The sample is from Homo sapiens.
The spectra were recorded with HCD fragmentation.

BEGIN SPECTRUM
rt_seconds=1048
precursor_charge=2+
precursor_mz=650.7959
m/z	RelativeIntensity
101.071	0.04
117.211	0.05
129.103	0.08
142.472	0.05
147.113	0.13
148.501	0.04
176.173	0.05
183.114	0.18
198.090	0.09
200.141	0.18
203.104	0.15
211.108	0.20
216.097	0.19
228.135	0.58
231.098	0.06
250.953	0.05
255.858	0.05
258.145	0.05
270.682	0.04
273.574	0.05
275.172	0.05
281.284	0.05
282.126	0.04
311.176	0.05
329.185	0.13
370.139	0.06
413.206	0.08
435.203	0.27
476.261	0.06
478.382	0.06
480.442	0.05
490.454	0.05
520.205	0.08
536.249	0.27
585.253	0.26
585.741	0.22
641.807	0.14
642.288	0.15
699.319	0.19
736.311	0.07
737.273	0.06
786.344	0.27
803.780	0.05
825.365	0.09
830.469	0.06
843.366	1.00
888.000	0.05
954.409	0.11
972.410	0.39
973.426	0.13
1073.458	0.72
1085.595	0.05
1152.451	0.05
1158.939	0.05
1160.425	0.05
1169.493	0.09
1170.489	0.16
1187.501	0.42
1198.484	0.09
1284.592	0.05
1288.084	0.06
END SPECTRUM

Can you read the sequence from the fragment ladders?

Precursor record: m/z 650.7959 | charge 2+ | neutral mass 1299.577 Da.

Stepping through the y ions from the C-terminus, beginning from water plus a proton (19.018):
y1 147.113: +128.095 = K
y2 275.172: +128.059 = Q
y3 435.203: +160.031 = C(+57.02)
y4 536.249: +101.046 = T
y5 699.319: +163.070 = Y
y6 786.344: +87.025 = S
y7 843.366: +57.022 = G
y8 972.410: +129.044 = E
y9 1073.458: +101.048 = T
y10 1187.501: +114.043 = N
Last y ion to MH+: 113.08 = L/I

The b series goes from the N-terminus, and its starting value is a proton (1.007):
b2 228.135: +227.128 = a gap that fits A + R, or L/I + N, or Q + V (order open)
b3 329.185: +101.050 = T

Peptide: INTEGSYTC[+57.0215]QK | calculated mass: 1299.577 Da. Caveat: nothing in these steps tells L from I.

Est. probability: 0.99
What each peak is: 147.113 = y1, 275.172 = y2, 435.203 = y3, 536.249 = y4, 699.319 = y5, 786.344 = y6, 843.366 = y7, 972.410 = y8, 1073.458 = y9, 1187.501 = y10, 228.135 = b2, 329.185 = b3, 129.103 = y1-H2O, 258.145 = y2-NH3, 825.365 = y7-H2O, 954.409 = y8-H2O, 1169.493 = y10-H2O, 585.741 = y10-NH3++, 211.108 = b2-NH3, 311.176 = b3-H2O, 585.253 = b6-NH3, 200.141 = a2, 642.288 = precursor-NH3++, 198.090 = NT-H2O internal, 203.104 = TE-CO internal, 216.097 = NT internal, 231.098 = TE internal, 101.071 = imm Q